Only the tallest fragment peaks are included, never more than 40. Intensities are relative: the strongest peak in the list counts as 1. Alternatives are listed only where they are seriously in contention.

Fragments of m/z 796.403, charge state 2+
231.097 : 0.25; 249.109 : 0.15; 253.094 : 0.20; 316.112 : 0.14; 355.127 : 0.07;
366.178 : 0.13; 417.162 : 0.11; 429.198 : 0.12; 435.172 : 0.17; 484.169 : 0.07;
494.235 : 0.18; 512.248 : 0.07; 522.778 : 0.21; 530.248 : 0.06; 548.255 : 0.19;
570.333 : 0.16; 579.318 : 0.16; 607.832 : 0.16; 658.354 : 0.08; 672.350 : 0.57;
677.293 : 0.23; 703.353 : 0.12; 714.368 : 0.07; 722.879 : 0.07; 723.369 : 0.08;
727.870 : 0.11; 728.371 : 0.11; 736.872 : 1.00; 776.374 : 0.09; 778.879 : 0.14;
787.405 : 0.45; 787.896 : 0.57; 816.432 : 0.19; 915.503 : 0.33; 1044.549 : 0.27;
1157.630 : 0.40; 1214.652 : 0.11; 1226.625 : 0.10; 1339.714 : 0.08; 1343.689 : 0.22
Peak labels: 249.109 -> y2; 435.172 -> y4; 548.255 -> y5; 677.293 -> y6; 776.374 -> y7; 1226.625 -> y11; 1339.714 -> y12; 253.094 -> b2; 366.178 -> b3; 703.353 -> b6; 816.432 -> b7; 915.503 -> b8; 1044.549 -> b9; 522.778 -> b9++; 1157.630 -> b10; 579.318 -> b10++; 1214.652 -> b11; 607.832 -> b11++; 1343.689 -> b12; 672.350 -> b12++; 736.872 -> b13++; 231.097 -> y2-H2O; 417.162 -> y4-H2O; 530.248 -> y5-H2O; 727.870 -> b13-H2O++; 787.405 -> precursor-H2O++; 787.896 -> precursor-NH3++; 316.112 -> internal GEE; 429.198 -> internal ELGE; 728.371 -> b13-H2O++ M+1
Sequences that fit:
1. DHLSLHIVELGEET: very strong, 99%
Modified residues: none
Chemical formula: C69H110N18O25
Theoretical neutral mass: 1590.7890 Da
Bonds covered: 10 of 13

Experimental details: Sample conditions: run type: standard. MS/MS fragmentation: HCD. The peptides are synthetic standards.